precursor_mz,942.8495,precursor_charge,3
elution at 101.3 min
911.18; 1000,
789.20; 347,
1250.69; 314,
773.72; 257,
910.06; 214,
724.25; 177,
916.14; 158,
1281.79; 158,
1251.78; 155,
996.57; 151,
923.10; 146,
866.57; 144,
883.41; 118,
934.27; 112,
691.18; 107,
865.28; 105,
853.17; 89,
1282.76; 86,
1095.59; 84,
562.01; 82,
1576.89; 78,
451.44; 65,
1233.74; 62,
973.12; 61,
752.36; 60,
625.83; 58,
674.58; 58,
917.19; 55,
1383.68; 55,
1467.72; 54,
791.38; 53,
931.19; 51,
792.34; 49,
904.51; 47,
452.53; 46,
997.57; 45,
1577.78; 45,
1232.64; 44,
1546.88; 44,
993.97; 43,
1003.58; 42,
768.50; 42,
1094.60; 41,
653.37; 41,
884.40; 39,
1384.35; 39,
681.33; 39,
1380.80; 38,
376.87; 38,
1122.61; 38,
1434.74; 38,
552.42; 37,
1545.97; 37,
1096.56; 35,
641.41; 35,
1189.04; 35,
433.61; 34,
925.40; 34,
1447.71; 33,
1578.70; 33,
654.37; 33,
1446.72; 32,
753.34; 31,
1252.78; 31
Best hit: [TMTpro]-ASAFALQEQPVVN[Deamidated]AVIDDTTK[TMTpro] 95%
Modified residues: a TMTpro tag on the N-terminus, deamidation on N13 and a TMTpro tag on K21 | Chemical formula: C113[13C]14H206N26[15N]4O41 | Error: -1.5 ppm | Share of listed intensity explained: 58% | Bonds covered: 13 of 20 | Source protein: Dihydrolipoyllysine-residue succinyltransferase component of 2-oxoglutarate dehydrogenase complex, mitochondrial (DLST, P36957) | Location: 287-307 | Measured neutral mass: 2825.527 Da | Residues whose order the peaks leave open: A1-F4, L6-E8, N13-A14, D18-T19
Peaks accounted for: y1 (451.44) | y2 (552.42) | y4 (768.50) | y5 (883.41) | y6 (996.57) | y7 (1095.59) | y9 (1281.79) | y9^2 (641.41) | y10 (1380.80) | y10^2 (691.18) | y12 (1576.89) | y12^2 (789.20) | y13^2 (853.17) | b4 (681.33) | b5 (752.36) | b8 (1122.61) | b8^2 (562.01) | b9 (1250.69) | b10^2 (674.58) | b11 (1446.72) | b11^2 (724.25) | b12 (1545.97) | b12^2 (773.72) | b14^2 (866.57) | b15^2 (916.14) | b9-H2O (1232.64) | b9-NH3 (1233.74) | b6 or y5-H2O (865.28) | b5 13C (753.34) | y5 13C (884.40) | y6 13C (997.57) | y7 13C (1096.56) | b9 13C (1251.78) | y9 13C (1282.76) | b11 13C (1447.71) | b12 13C (1546.88) | y12 13C (1577.78)

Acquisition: The sample is from Homo sapiens. Conditions of this sample: material: cultured cells; health: pancreatic ductal adenocarcinoma (KRAS mutant); extract: total peptides (global proteome); multiplexed conditions: SCH772984 1 uM vs vehicle (DMSO), 1 h and 24 h; fraction: 16. Proteolysis was carried out with trypsin. Fragmentation was carried out by CID, with Orbitrap Fusion Lumos as the instrument. Low-resolution MS/MS; allow 0.5 m/z on fragment masses.